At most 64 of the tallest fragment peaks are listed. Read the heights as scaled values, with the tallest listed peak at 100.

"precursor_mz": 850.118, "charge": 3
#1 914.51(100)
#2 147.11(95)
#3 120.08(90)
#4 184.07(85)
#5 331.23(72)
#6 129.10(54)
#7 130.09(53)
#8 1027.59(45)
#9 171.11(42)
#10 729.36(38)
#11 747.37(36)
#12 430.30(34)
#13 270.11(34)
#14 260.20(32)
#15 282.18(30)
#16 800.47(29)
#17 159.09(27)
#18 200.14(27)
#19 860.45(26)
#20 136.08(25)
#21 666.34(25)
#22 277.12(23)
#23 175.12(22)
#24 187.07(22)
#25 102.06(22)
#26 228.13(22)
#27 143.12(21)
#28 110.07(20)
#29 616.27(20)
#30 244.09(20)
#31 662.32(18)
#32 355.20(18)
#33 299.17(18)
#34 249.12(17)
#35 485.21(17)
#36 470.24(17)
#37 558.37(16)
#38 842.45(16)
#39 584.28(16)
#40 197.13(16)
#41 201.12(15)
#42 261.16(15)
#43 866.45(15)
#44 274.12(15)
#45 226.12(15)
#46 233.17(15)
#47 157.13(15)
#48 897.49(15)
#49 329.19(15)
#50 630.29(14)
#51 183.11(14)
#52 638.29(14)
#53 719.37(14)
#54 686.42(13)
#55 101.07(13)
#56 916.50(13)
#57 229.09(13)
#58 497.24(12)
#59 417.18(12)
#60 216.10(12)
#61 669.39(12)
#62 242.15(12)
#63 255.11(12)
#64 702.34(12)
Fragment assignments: 147.11 y1 | 260.20 y2 | 331.23 y3 | 430.30 y4 | 558.37 y5 | 686.42 y6 | 800.47 y7 | 914.51 y8 | 1027.59 y9 | 171.11 b2 | 747.37 b8 | 860.45 b9 | 129.10 y1-18 | 130.09 y1-17 | 669.39 y6-17 | 897.49 y8-17 | 630.29 b7-18 | 729.36 b8-18 | 842.45 b9-18 | 143.12 a2 | 187.07 int(GE) | 200.14 int(NL-28) | 216.10 int(TN) | 228.13 int(NL) | 229.09 int(NN) | 233.17 int(IF-28) | 244.09 int(GEG) | 249.12 int(FE-28) | 261.16 int(IF) | 277.12 int(FE) | 299.17 int(QVA) | 470.24 int(LNNQ) | 485.21 int(NNQQ) | 101.07 immonium Q | 102.06 immonium E | 120.08 immonium F
Call: IGEGSFGVIFEGTNLLNNQQVAIK (prob. 0.99)
PTMs: none; Calculated monoisotopic mass: 2547.3333 Da; Explained intensity: 67%; Bond coverage: 12 of 23; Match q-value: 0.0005; From protein: non-specific serine/threonine protein kinase (ck-1b, V5IKR9); Position in protein: 20-43; Organism: Neurospora crassa; Observed mass: 2547.332 Da

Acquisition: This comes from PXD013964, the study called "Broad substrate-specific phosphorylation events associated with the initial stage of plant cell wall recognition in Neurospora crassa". Origin (species): Neurospora crassa. Experimental condition: strain: FGSC 2489; genotype: wild type; medium: Vogel's salts, pre-grown on 2% sucrose; treatment: D-xylose; dose: 2 mM; time: 2 minute. Peptides were produced with trypsin as the protease. Recorded on Q Exactive.